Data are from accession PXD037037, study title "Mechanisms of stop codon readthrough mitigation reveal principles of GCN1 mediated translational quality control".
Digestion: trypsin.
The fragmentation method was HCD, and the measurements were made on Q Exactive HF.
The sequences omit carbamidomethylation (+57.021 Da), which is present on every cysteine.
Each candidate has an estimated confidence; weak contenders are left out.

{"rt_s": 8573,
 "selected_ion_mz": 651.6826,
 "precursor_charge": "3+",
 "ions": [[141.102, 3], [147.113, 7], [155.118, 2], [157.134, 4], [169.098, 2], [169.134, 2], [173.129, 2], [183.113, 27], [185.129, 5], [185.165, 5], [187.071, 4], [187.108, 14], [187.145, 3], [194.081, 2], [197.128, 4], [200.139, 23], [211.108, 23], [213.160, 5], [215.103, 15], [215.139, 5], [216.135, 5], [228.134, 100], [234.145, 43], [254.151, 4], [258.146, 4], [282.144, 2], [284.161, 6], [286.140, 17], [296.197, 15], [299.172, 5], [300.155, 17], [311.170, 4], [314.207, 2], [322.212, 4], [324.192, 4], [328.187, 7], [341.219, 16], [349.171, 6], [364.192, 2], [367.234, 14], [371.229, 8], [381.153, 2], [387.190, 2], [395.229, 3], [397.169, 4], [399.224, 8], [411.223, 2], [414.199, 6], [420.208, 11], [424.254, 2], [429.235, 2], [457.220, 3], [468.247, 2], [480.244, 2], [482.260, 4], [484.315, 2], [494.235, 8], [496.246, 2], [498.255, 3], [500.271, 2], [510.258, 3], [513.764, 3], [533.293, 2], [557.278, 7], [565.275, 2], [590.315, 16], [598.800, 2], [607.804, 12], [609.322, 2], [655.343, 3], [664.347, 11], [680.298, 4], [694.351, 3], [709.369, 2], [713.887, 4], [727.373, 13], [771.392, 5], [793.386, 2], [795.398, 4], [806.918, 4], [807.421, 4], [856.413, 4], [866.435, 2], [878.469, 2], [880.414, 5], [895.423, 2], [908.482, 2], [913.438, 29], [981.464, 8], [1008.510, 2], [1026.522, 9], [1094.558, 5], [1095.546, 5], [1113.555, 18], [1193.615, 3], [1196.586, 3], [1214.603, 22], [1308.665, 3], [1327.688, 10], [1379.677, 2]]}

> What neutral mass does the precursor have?
Subtract 1.00728 from the m/z and multiply the result by 3: 1952.026 Da.

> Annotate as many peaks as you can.
y1 at 147.113, y2 at 234.145, y3 at 349.171, y4 at 420.208, y5 at 533.293, y6 at 590.315, y7 at 727.373, y7++ at 364.192, y8 at 856.413, y9 at 913.438, y9++ at 457.220, y10 at 1026.522, y10++ at 513.764, y11 at 1113.555, y11++ at 557.278, y12 at 1214.603, y12++ at 607.804, y13 at 1327.688, y13++ at 664.347, y14++ at 713.887, y15++ at 771.392, y16++ at 806.918, b2 at 228.134, b3 at 341.219, y2-H2O at 216.135, y5-H2O++ at 258.146, y7-H2O at 709.369, y9-H2O at 895.423, y10-H2O at 1008.510, y11-H2O at 1095.546, y12-H2O at 1196.586, y12-H2O++ at 598.800, y13-H2O++ at 655.343, b2-NH3 at 211.108, b3-NH3 at 324.192, b4-NH3 at 395.229, b5-NH3 at 510.258, b6-NH3 at 609.322, a2 at 200.139, int(LA-CO) at 157.134, int(LA) at 185.129, int(VL-CO) at 185.165, int(AD) at 187.071, int(DV-CO) at 187.108, int(LT-CO) at 187.145, int(LT-H2O) at 197.128, int(VL) at 213.160, int(DV) at 215.103, int(LT) at 215.139, int(ADV) at 286.140, int(VLT-H2O) at 296.197, int(NLA) at 299.172, int(LAD) at 300.155, int(VLT) at 314.207, int(DVL) at 328.187, int(GEHG) at 381.153, int(SLGE) at 387.190, int(LADV) at 399.224, int(NLAD) at 414.199, int(DVLT) at 429.235, y16++ M+1 at 807.421

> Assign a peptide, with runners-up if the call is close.
- LNLADVLTSLGEHGIADSK (99%)

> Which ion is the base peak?
m/z 228.134 is due to b2, that is, the first 2 residues (LN), charge 1+.